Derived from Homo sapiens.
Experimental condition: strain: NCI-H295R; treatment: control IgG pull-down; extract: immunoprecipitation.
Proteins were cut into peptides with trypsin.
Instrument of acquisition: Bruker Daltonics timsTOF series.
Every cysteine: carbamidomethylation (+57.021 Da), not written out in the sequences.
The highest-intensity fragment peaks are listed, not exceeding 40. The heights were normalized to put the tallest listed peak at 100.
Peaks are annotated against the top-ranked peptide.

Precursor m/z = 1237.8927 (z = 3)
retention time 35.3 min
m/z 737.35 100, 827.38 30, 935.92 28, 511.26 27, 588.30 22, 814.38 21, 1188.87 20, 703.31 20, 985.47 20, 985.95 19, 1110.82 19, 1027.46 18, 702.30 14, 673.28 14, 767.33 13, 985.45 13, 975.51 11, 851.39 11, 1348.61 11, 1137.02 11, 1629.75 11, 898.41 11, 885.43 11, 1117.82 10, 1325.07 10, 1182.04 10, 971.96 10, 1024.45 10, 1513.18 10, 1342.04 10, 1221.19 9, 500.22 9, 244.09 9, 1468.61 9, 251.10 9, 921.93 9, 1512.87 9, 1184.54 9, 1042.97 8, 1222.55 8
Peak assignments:
244.09: ADG internal
251.10: y2
511.26: y4
588.30: PEFLT internal
737.35: y6
827.38: b8
898.41: b9
1027.46: b10
Top candidate: SLGQNPTEAELQDMINEVDADGNGTIDFPEFLTM (confidence 60%)
Precursor neutral mass: 3710.656 Da